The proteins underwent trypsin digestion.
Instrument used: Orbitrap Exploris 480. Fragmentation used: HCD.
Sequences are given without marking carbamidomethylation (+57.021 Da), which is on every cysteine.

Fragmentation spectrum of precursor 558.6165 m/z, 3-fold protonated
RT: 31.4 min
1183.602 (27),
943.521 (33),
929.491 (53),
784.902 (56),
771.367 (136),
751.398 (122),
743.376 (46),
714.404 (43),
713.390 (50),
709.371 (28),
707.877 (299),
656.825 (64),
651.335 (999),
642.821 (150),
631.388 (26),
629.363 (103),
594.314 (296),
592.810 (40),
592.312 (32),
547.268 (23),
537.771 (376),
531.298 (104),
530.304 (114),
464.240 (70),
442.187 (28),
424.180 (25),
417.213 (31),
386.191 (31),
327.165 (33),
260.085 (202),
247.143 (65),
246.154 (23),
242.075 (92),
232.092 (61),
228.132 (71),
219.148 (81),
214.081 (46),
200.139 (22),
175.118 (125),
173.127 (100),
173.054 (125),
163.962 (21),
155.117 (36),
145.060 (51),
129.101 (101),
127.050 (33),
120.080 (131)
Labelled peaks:
y1 +R 175.118
y2 +A 246.154
y7 771.367
y7^2 386.191
y8^2 +R 464.240
y9^2 +F 537.771
y10^2 +L 594.314
y11^2 +N 651.335
y12^2 +I 707.877
y13^2 +S 751.398
b2 +DG 173.054
b3 +S 260.085
y11-17^2 642.821
b3-18 242.075
a2 145.060
a3 232.092
int. IN-28 200.139
int. IN 228.132
int. NLFR 531.298
imm(F) 120.080
Peptide call: DGSINLFRPDQNAAR (99%)
Modifications: none | Formula: C70H112N24O24 | Monoisotopic mass: 1672.8281 Da | Mass error: -0.3 ppm | Share of listed intensity explained: 72% | Cleavages seen: 9 of 14 | Order taken from the database: D1-G2, P9-A13